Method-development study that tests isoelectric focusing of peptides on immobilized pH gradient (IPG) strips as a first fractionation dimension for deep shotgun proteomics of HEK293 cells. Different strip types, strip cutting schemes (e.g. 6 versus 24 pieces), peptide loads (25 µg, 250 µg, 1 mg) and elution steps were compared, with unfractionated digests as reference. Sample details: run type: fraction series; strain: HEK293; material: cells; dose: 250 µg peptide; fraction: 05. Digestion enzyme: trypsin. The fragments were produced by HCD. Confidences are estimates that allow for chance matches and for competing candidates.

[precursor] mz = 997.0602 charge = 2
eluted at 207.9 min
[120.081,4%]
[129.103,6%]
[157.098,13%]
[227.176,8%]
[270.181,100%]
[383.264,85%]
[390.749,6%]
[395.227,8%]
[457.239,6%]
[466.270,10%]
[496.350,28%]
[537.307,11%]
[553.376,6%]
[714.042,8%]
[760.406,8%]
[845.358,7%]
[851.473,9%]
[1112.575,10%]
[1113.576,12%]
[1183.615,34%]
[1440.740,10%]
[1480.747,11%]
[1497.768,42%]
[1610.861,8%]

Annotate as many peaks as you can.
270.181 (b2), 383.264 (b3), 1497.768 (y15), 1183.615 (y11), 496.350 (b4), 157.098 (b1), 1113.576 (y10 M+1), 1480.747 (y15-NH3), 537.307 (y5), 1440.740 (y14), 466.270 (y4), 1112.575 (y10), 851.473 (y8), 1610.861 (y16), 227.176 (int LI), 395.227 (y3), 553.376 (b5), 129.103 (a1), 120.081 (imm(F))

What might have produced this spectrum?
[Carbamyl]-ILIIGGSIANFTNVAATFK
ID confidence: 0.99
Alternative assignments: none